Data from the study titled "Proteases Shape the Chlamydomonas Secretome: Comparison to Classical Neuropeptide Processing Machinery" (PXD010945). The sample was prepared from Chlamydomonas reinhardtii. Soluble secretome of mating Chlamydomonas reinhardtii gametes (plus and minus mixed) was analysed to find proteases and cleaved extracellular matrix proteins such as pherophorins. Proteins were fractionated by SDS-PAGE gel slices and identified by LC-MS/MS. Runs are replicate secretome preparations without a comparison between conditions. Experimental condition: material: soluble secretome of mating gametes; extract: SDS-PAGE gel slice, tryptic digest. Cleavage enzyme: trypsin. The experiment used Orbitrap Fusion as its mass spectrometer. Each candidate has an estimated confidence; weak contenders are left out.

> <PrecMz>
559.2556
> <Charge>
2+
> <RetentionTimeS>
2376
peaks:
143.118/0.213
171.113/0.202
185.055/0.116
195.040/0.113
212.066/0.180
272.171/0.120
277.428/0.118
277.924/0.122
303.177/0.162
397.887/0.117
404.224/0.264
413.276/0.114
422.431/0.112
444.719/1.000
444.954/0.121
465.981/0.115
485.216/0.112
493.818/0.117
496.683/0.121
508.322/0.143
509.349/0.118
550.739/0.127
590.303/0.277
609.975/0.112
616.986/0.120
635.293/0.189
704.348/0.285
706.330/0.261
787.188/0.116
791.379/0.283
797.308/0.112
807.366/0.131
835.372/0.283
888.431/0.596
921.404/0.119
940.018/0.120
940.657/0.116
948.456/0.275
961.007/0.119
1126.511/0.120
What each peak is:
- b2-H2O, 212.066
- y3, 303.177
- y4, 404.224
- y8++, 444.719
- int PSNW, 485.216
- parent-NH3++, 550.739
- y5, 590.303
- y6, 704.348
- y7, 791.379
- y8, 888.431
ID: DNPSNWTAGR, probability 99%
Modified residues: none
Elemental formula: C46H68N16O17
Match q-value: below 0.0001
Source protein: NusG-like N-terminal domain-containing protein (CHLRE_06g284550v5, A0A2K3DPV0)
Protein positions: 486-495
Residues the ladder does not order: D1-N2, A8-R10